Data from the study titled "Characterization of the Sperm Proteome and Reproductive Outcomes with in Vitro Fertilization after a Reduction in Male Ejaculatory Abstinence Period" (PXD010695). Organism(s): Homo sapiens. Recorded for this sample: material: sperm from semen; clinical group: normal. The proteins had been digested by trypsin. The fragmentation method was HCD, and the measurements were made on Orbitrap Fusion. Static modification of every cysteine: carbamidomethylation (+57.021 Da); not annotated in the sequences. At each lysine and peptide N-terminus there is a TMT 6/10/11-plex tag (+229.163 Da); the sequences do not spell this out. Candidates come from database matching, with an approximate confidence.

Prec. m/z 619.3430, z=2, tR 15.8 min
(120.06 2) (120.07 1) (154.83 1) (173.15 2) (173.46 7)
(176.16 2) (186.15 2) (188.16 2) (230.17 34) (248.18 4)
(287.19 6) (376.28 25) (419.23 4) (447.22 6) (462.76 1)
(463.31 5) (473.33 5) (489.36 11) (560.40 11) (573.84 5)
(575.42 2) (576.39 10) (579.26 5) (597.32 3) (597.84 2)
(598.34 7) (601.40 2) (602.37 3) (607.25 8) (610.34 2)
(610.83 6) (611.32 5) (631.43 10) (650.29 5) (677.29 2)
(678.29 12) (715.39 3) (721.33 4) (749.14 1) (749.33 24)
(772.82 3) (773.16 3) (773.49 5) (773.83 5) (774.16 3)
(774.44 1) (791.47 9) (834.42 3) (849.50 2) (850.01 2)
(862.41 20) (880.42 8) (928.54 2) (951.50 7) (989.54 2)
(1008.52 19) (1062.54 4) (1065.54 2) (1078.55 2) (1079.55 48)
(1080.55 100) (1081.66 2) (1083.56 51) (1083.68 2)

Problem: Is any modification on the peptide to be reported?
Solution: No modifications to list.

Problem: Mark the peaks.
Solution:
376.28  y1
489.36  y2
560.40  y3
631.43  y4
791.47  y5
951.50  y6
287.19  b1
447.22  b2
607.25  b3
678.29  b4
749.33  b5
862.41  b6
774.44  y5-NH3
419.23  a2
579.26  a3
650.29  a4
721.33  a5
834.42  a6
610.34  p-H2O++
610.83  p-NH3++
230.17  whole tag

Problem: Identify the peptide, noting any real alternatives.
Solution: GCCAALK
Confidence in the match: very high